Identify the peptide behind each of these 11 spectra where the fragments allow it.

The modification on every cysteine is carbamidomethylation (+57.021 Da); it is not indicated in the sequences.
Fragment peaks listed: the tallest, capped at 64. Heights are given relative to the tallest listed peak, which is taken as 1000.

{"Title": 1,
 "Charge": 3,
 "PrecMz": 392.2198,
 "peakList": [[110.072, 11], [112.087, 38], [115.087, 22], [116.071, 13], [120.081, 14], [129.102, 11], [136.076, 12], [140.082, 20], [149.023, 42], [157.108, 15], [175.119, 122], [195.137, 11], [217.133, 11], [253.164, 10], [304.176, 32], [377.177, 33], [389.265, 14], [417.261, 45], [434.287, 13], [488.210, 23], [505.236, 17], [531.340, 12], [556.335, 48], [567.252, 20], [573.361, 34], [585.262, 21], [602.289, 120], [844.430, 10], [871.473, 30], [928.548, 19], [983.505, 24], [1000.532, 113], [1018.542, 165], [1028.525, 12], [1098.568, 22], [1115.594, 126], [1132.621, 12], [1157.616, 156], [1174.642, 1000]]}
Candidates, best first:
1) RFIRPQSDR, 99%
Calculated monoisotopic mass: 1173.6367 Da
Backbone bonds with an ion: 7 of 8
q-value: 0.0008
Protein: 60S ribosomal protein L32-1 (LOC104246097, A0A1U7YAK1)
Precursor neutral mass: 1173.638 Da
Interpreted peaks: 175.119 (y1 +R); 377.177 (y3 +SD); 505.236 (y4 +Q); 602.289 (y5 +P); 871.473 (y7 +IR); 1018.542 (y8 +F); 304.176 (b2 +RF); 417.261 (b3 +I); 573.361 (b4 +R); 1000.532 (b8); 157.108 (y1-H2O); 488.210 (y4-NH3); 585.262 (y5-NH3); 556.335 (b4-NH3); 983.505 (b8-NH3); 389.265 (a3); 1174.642 (p); 112.087 (R-NH3 immonium); 120.081 (F immonium)

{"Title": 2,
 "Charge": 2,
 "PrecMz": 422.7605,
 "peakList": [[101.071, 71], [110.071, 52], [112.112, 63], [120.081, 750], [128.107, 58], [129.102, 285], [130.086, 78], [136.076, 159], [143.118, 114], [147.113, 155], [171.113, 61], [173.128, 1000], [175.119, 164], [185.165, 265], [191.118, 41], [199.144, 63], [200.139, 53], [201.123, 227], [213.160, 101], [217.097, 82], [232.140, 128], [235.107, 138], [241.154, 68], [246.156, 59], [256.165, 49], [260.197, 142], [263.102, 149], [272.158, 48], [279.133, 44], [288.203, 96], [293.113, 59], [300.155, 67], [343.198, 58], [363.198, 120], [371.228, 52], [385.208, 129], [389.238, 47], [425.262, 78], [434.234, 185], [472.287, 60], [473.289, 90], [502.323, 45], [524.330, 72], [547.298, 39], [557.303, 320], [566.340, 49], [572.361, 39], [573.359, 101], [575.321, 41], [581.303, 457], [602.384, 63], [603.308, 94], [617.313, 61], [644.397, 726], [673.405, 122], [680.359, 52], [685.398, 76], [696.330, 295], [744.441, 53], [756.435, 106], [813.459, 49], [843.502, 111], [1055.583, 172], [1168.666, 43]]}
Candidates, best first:
1) TVAAIELK, 99%
Calculated monoisotopic mass: 843.5066 Da
Backbone bonds with an ion: 6 of 7
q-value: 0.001
Precursor neutral mass: 843.506 Da
Interpreted peaks: 147.113 (y1 +K); 260.197 (y2 +L); 389.238 (y3 +E); 502.323 (y4 +I); 573.359 (y5 +A); 644.397 (y6 +A); 201.123 (b2 +TV); 272.158 (b3 +A); 343.198 (b4 +A); 129.102 (y1-H2O); 130.086 (y1-NH3); 371.228 (y3-H2O); 173.128 (a2); 256.165 (internal AAI); 385.208 (internal AAIE)

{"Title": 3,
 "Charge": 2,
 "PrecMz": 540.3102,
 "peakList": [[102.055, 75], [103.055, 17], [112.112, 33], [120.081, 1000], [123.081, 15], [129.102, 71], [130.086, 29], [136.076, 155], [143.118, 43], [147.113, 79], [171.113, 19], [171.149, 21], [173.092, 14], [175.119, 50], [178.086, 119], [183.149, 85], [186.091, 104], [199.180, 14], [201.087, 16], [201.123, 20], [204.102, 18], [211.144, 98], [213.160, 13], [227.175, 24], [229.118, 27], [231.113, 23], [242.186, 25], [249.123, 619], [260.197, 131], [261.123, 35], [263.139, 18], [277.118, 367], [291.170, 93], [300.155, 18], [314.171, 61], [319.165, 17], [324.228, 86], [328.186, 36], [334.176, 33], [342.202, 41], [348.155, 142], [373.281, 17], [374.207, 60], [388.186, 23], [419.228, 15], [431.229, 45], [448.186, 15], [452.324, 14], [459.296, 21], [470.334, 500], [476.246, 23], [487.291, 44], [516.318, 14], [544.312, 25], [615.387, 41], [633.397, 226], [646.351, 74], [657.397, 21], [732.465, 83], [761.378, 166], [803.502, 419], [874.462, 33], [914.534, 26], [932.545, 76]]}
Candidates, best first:
1) FEAVYPILK, 99%
Calculated monoisotopic mass: 1078.6063 Da
Backbone bonds with an ion: 8 of 8
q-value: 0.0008
Precursor neutral mass: 1078.606 Da
Interpreted peaks: 147.113 (y1 +K); 260.197 (y2 +L); 373.281 (y3 +I); 470.334 (y4 +P); 633.397 (y5 +Y); 732.465 (y6 +V); 803.502 (y7 +A); 932.545 (y8 +E); 277.118 (b2 +FE); 348.155 (b3 +A); 129.102 (y1-H2O); 130.086 (y1-NH3); 242.186 (y2-H2O); 452.324 (y4-H2O); 914.534 (y8-H2O); 249.123 (a2); 143.118 (internal AV-CO); 171.113 (internal AV); 173.092 (internal EA-CO); 183.149 (internal PI-CO); 199.180 (internal IL-CO); 201.087 (internal EA); 211.144 (internal PI); 227.175 (internal IL); 261.123 (internal YP); 263.139 (internal VY); 300.155 (internal EAV); 324.228 (internal PIL); 334.176 (internal AVY); 374.207 (internal YPI); 431.229 (internal AVYP); 487.291 (internal YPIL); 102.055 (E immonium); 120.081 (F immonium); 136.076 (Y immonium)

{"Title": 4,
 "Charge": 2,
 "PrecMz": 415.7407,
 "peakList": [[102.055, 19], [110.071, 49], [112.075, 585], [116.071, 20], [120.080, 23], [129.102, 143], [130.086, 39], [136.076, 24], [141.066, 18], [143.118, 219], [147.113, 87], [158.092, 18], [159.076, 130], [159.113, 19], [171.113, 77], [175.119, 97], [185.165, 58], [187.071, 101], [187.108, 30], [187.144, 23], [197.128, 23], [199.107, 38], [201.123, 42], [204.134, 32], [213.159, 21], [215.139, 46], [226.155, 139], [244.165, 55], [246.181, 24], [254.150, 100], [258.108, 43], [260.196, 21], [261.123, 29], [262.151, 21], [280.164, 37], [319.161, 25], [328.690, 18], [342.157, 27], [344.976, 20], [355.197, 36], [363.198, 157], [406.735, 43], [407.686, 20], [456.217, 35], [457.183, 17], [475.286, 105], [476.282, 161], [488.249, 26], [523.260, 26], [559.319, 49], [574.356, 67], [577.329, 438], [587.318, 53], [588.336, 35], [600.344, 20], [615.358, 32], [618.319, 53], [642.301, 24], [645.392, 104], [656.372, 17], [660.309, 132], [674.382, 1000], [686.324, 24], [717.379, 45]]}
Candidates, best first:
1) PTVGLTSR, 70%
Precursor neutral mass: 829.467 Da
Interpreted peaks: 175.119 (y1 +R); 262.151 (y2 +S); 363.198 (y3 +T); 476.282 (y4 +L); 199.107 (b2 +PT); 355.197 (b4 +VG); 158.092 (y1-NH3); 280.164 (b3-H2O); 171.113 (a2); 406.735 (p-H2O 2+)

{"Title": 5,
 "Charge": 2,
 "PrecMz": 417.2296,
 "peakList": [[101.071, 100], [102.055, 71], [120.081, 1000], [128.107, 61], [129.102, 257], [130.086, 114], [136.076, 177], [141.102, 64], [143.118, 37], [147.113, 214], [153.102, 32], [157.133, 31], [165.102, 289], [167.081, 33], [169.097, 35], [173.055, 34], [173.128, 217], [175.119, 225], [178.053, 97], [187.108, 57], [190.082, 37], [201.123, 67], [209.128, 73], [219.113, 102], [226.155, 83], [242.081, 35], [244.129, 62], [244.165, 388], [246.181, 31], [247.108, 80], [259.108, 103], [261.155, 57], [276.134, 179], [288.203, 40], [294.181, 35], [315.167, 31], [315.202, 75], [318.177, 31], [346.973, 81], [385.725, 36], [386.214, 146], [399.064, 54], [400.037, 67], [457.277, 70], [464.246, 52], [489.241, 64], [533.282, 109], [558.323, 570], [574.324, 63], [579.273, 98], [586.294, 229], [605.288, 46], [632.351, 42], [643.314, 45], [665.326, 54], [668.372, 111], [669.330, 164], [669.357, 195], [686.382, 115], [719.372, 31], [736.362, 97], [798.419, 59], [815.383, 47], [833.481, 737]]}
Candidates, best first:
1) FQTAAAPK, 99%
Calculated monoisotopic mass: 832.4443 Da
Backbone bonds with an ion: 6 of 7
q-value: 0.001
Protein: Probable glutathione S-transferase (LOC107779706, A0A1S3YUL3)
Precursor neutral mass: 832.445 Da
Interpreted peaks: 147.113 (y1 +K); 244.165 (y2 +P); 315.202 (y3 +A); 457.277 (y5 +AA); 558.323 (y6 +T); 686.382 (y7 +Q); 276.134 (b2 +FQ); 129.102 (y1-H2O); 130.086 (y1-NH3); 226.155 (y2-H2O); 668.372 (y7-H2O); 669.357 (y7-NH3); 259.108 (b2-NH3); 669.330 (b7-H2O); 141.102 (internal AP-CO); 169.097 (internal AP); 244.129 (internal TAA); 315.167 (internal TAAA); 101.071 (Q immonium); 120.081 (F immonium)

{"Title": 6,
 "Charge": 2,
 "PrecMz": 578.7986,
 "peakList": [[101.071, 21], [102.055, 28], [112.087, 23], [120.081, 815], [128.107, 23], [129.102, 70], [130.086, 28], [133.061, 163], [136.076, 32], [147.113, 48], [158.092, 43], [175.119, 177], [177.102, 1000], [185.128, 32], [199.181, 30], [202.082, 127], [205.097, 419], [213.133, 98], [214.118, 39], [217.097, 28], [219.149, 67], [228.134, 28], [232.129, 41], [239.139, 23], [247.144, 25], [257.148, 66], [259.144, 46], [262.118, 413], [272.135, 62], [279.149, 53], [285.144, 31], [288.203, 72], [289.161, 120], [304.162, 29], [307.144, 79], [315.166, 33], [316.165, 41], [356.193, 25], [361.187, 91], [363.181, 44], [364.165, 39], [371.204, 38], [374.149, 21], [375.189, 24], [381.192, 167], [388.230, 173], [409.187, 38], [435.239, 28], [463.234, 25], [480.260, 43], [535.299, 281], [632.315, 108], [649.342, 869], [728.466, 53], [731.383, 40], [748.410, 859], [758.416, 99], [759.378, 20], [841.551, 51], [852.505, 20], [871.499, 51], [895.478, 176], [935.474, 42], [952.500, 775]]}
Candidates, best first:
1) GFGFVNFVNR, 99%
Calculated monoisotopic mass: 1155.5825 Da
Backbone bonds with an ion: 8 of 9
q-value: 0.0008
Precursor neutral mass: 1155.583 Da
Interpreted peaks: 175.119 (y1 +R); 289.161 (y2 +N); 388.230 (y3 +V); 535.299 (y4 +F); 649.342 (y5 +N); 748.410 (y6 +V); 895.478 (y7 +F); 952.500 (y8 +G); 205.097 (b2 +GF); 262.118 (b3 +G); 409.187 (b4 +F); 158.092 (y1-NH3); 272.135 (y2-NH3); 371.204 (y3-NH3); 632.315 (y5-NH3); 731.383 (y6-NH3); 935.474 (y8-NH3); 177.102 (a2); 381.192 (a4); 214.118 (internal VN); 219.149 (internal FV-CO); 247.144 (internal FV); 361.187 (internal FVN); 112.087 (R-NH3 immonium); 120.081 (F immonium)

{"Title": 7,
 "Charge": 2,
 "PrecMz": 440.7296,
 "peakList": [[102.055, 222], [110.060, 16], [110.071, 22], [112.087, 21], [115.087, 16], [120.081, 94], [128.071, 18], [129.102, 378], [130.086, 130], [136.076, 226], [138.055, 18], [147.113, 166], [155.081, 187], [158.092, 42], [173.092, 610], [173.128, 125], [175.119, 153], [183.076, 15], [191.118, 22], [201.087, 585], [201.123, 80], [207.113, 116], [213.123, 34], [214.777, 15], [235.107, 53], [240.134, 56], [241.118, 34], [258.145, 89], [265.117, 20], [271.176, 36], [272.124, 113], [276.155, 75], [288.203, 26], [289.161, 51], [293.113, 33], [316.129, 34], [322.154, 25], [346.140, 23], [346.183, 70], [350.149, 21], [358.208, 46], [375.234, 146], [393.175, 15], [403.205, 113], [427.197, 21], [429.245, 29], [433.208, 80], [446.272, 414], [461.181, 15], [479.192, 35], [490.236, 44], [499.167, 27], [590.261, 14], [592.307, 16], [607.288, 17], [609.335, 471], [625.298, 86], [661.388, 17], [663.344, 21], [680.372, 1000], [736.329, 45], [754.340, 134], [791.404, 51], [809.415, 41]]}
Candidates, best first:
1) AEAYASLR, 99%
Calculated monoisotopic mass: 879.4450 Da
Backbone bonds with an ion: 7 of 7
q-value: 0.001
Precursor neutral mass: 879.445 Da
Interpreted peaks: 175.119 (y1 +R); 288.203 (y2 +L); 375.234 (y3 +S); 446.272 (y4 +A); 609.335 (y5 +Y); 680.372 (y6 +A); 809.415 (y7 +E); 201.087 (b2 +AE); 272.124 (b3 +A); 158.092 (y1-NH3); 271.176 (y2-NH3); 358.208 (y3-NH3); 429.245 (y4-NH3); 592.307 (y5-NH3); 663.344 (y6-NH3); 791.404 (y7-H2O); 183.076 (b2-H2O); 173.092 (a2); 173.128 (internal SL-CO); 201.123 (internal SL); 207.113 (internal AY-CO); 235.107 (internal AY); 393.175 (internal AYAS); 102.055 (E immonium); 112.087 (R-NH3 immonium); 136.076 (Y immonium)

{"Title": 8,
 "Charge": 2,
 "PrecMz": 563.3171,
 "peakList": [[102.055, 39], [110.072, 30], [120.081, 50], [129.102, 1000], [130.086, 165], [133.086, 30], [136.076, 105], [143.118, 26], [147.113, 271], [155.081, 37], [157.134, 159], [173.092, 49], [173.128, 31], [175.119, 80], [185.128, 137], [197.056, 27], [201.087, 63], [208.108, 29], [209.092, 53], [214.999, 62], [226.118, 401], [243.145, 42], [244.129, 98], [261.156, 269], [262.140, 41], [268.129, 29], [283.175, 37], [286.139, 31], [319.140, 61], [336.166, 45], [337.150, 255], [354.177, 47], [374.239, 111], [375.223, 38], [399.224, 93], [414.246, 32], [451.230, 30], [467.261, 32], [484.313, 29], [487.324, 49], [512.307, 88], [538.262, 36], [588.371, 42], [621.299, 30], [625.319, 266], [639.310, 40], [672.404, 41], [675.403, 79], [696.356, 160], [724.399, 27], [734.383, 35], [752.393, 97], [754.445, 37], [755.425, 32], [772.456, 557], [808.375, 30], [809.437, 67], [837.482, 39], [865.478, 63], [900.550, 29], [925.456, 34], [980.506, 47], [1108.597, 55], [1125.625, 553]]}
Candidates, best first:
1) (pyro)-QNKPSTLLNK, 99%
Calculated monoisotopic mass: 1124.6190 Da
Backbone bonds with an ion: 8 of 9
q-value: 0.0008
Precursor neutral mass: 1124.620 Da
Interpreted peaks: 147.113 (y1 +K); 261.156 (y2 +N); 374.239 (y3 +L); 487.324 (y4 +L); 588.371 (y5 +T); 675.403 (y6 +S); 772.456 (y7 +P); 900.550 (y8 +K); 354.177 (b3 +(pyro)-QNK); 451.230 (b4 +P); 538.262 (b5 +S); 639.310 (b6 +T); 752.393 (b7 +L); 865.478 (b8 +L); 129.102 (y1-H2O); 130.086 (y1-NH3); 243.145 (y2-H2O); 244.129 (y2-NH3); 754.445 (y7-H2O); 755.425 (y7-NH3); 336.166 (b3-H2O); 337.150 (b3-NH3); 621.299 (b6-H2O); 734.383 (b7-H2O); 724.399 (a7); 837.482 (a8); 1125.625 (p); 268.129 (internal PST-H2O); 286.139 (internal PST); 399.224 (internal PSTL); 512.307 (internal PSTLL)

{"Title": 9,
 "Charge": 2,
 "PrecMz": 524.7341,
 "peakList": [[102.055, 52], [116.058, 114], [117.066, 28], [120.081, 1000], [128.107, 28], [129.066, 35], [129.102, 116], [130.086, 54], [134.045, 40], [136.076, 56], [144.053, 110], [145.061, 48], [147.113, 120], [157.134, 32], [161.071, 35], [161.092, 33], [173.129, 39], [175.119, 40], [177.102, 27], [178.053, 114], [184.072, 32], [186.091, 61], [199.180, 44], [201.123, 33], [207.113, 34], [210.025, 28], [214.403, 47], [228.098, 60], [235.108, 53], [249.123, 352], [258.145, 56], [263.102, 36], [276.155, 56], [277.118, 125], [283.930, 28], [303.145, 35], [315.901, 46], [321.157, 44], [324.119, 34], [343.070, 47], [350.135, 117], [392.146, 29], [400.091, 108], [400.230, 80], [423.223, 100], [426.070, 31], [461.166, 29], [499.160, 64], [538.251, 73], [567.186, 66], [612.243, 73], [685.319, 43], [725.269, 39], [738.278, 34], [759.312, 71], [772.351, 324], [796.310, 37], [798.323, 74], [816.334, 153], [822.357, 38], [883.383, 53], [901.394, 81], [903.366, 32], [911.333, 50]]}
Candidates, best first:
1) FESFDFEK, 99%
Calculated monoisotopic mass: 1047.4549 Da
Backbone bonds with an ion: 7 of 7
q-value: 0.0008
Precursor neutral mass: 1047.454 Da
Interpreted peaks: 147.113 (y1 +K); 276.155 (y2 +E); 423.223 (y3 +F); 538.251 (y4 +D); 685.319 (y5 +F); 772.351 (y6 +S); 901.394 (y7 +E); 277.118 (b2 +FE); 129.102 (y1-H2O); 130.086 (y1-NH3); 258.145 (y2-H2O); 883.383 (y7-H2O); 249.123 (a2); 207.113 (internal SF-CO); 235.108 (internal SF); 263.102 (internal FD); 350.135 (internal SFD); 392.146 (internal DFE); 102.055 (E immonium); 120.081 (F immonium)

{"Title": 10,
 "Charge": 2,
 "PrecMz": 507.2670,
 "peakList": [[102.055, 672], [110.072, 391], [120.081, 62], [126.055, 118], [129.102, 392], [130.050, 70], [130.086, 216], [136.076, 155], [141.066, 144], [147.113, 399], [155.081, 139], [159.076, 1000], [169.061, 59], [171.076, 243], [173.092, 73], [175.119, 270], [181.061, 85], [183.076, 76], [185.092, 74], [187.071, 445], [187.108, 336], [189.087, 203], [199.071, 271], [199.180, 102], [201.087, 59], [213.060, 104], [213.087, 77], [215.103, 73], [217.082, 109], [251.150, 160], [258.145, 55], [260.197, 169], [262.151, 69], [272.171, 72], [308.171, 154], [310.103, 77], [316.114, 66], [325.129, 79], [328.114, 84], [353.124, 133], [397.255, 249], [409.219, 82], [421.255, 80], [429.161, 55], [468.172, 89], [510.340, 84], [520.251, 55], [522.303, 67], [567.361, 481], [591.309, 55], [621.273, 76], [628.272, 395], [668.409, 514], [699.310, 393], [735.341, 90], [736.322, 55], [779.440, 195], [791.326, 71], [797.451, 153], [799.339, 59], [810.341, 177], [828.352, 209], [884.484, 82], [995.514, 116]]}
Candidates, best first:
1) ESETGLHLK, 99%
Calculated monoisotopic mass: 1012.5189 Da
Backbone bonds with an ion: 8 of 8
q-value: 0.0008
Precursor neutral mass: 1012.519 Da
Interpreted peaks: 147.113 (y1 +K); 260.197 (y2 +L); 397.255 (y3 +H); 510.340 (y4 +L); 567.361 (y5 +G); 668.409 (y6 +T); 797.451 (y7 +E); 884.484 (y8 +S); 217.082 (b2 +ES); 129.102 (y1-H2O); 130.086 (y1-NH3); 779.440 (y7-H2O); 199.071 (b2-H2O); 328.114 (b3-H2O); 429.161 (b4-H2O); 736.322 (b7-H2O); 102.055 (a1); 189.087 (a2); 308.171 (internal GLH); 409.219 (internal TGLH); 421.255 (internal GLHL); 110.072 (H immonium)

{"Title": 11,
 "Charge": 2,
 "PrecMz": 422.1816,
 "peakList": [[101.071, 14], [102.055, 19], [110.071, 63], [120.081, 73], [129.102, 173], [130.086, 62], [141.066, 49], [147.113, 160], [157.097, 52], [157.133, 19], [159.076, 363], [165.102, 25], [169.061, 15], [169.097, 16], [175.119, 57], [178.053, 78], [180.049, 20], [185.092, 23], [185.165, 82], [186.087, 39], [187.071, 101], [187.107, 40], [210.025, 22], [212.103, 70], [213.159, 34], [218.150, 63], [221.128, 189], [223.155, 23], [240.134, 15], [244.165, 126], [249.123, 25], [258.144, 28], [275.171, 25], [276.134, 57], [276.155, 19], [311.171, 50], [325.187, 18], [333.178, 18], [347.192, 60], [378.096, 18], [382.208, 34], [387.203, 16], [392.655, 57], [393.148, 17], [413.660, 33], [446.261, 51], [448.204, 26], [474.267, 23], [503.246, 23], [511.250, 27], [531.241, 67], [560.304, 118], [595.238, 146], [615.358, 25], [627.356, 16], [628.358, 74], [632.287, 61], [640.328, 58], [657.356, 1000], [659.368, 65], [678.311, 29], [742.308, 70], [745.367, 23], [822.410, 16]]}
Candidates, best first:
1) TFM(ox)DDAK, 99%
Calculated monoisotopic mass: 842.3480 Da
Backbone bonds with an ion: 6 of 6
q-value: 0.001
Precursor neutral mass: 842.349 Da
Interpreted peaks: 147.113 (y1 +K); 218.150 (y2 +A); 333.178 (y3 +D); 448.204 (y4 +D); 595.238 (y5 +M(ox)); 742.308 (y6 +F); 249.123 (b2 +TF); 129.102 (y1-H2O); 130.086 (y1-NH3); 531.241 (y5-CH4SO); 678.311 (y6-CH4SO); 221.128 (a2); 120.081 (F immonium)

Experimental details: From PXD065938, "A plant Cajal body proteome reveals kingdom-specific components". Sample origin: Nicotiana benthamiana. Digested with trypsin. Fragment peaks have been charge-reduced to 1+ wherever their charge could be determined.